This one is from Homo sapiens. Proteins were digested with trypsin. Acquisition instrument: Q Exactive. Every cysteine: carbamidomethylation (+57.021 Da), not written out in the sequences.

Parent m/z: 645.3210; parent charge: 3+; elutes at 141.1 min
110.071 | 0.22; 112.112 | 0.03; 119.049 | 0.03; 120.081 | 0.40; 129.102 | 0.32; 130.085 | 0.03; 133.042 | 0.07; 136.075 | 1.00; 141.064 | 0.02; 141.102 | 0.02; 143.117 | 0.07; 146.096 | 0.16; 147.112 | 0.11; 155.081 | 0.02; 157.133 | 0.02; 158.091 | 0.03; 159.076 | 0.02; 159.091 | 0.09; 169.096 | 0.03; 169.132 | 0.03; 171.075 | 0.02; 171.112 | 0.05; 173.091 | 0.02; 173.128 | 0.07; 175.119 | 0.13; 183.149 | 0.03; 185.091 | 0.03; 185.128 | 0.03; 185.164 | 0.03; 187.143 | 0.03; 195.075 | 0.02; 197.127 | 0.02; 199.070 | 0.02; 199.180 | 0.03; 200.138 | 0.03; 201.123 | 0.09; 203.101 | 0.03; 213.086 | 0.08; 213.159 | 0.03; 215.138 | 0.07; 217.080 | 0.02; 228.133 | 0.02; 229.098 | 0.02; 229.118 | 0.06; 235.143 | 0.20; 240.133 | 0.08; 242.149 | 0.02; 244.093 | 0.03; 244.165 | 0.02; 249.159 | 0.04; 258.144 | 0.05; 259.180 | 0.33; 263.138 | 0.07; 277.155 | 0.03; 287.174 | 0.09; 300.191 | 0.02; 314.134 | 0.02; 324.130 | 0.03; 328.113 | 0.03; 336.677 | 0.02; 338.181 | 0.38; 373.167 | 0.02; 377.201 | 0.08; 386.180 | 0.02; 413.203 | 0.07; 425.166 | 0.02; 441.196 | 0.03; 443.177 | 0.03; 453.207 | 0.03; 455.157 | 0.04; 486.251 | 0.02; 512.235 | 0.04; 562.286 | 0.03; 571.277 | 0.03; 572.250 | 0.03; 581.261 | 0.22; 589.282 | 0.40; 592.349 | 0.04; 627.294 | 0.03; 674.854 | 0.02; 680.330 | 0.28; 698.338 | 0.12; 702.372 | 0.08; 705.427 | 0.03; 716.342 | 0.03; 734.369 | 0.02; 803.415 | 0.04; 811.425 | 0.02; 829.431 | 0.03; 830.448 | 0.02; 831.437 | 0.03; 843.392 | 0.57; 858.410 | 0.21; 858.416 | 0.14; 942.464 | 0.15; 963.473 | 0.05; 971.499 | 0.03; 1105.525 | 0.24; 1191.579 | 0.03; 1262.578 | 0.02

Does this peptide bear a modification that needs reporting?
No, none to report.

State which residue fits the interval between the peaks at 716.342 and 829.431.
The distance between the peaks is 113.089, which fits the residue mass of leucine or isoleucine (L/I), 113.084.

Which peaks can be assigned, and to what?
175.119 is y1, 338.181 is y2, 453.207 is y3, 581.261 is y4, 680.330 is y5, 843.392 is y6, 942.464 is y7, 1105.525 is y8, 716.342 is b7, 829.431 is b8, 158.091 is y1-17, 413.203 is y6-18^2+, 213.086 is b2-18, 328.113 is b3-18, 441.196 is b4-18, 512.235 is b5-18, 698.338 is b7-18, 811.425 is b8-18, 203.101 is a2, 141.064 is internal AS-18, 157.133 is internal LA-28, 159.076 is internal AS, 185.128 is internal LA, 185.164 is internal VI-28, 199.070 is internal TD-18, 200.138 is internal VQ-28, 201.123 is internal DL-28, 213.159 is internal VI, 217.080 is internal TD, 228.133 is internal VQ, 229.118 is internal DL, 235.143 is internal YV-28, 240.133 is internal ASV-18, 244.093 is internal QD, 249.159 is internal IY-28, 258.144 is internal ASV, 263.138 is internal YV, 277.155 is internal IY, 300.191 is internal SVI, 136.075 is Imm-Y

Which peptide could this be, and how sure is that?
ETDLASVIYVYVQDYR, confident

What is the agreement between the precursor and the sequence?
Error -3.0 ppm vs. calculated m/z 645.3229.

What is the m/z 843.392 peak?
The ion y6 gives the peak at m/z 843.392; it corresponds to the last 6 residues (YVQDYR), charge 1+.

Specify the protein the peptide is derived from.
Vascular endothelial growth factor receptor 2 (KDR, P35968), residues 107 to 122.